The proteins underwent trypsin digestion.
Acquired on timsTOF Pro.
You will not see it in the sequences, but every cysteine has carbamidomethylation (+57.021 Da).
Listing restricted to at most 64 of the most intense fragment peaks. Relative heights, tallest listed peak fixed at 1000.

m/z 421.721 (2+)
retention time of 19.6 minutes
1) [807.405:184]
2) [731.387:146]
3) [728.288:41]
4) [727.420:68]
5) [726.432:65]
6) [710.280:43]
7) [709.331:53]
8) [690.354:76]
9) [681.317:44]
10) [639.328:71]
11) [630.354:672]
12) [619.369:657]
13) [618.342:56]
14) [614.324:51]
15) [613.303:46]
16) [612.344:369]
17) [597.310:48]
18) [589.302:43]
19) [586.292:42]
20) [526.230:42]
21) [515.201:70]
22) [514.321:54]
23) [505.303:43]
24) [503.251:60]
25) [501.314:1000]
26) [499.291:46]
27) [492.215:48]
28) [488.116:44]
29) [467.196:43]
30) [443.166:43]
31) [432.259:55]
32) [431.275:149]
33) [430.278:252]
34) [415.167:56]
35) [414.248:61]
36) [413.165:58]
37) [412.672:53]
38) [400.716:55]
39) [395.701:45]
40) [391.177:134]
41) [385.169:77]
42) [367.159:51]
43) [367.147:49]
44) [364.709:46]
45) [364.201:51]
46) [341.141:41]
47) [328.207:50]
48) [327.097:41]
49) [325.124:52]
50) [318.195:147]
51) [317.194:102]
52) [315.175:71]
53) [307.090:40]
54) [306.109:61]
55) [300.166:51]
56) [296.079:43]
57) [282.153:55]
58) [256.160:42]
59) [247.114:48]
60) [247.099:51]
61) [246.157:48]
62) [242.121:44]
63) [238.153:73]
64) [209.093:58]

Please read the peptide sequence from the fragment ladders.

The precursor, m/z 421.721 with charge state 2+, has neutral mass 841.427 Da.

y ions, from the C-terminus, starting at water plus a proton (19.018):
y2 246.157: +227.139 = possibly A + R, or L/I + N, or Q + V (order not shown)
y3 317.194: +71.037 = A
y4 430.278: +113.084 = L/I
y5 501.314: +71.036 = A
y6 630.354: +129.040 = E
y7 727.420: +97.066 = P
The whole peptide (MH+) lies 115.01 above the last y ion, matching D

The steps fix DPEALA<227.139>, where a mass stands for residues that they leave open. L stands for leucine or isoleucine, which have the same mass.

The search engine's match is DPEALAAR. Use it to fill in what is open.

227.139: AR, 227.138 by calculation
Whole peptide: calculated 841.429 Da, measured 841.427.

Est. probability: 99%
Peak assignments:
ion	m/z
y2	246.157
y3	317.194
y4	430.278
y5	501.314
y6	630.354
y7	727.420
b4	413.165
y3-NH3	300.166
y6-H2O	612.344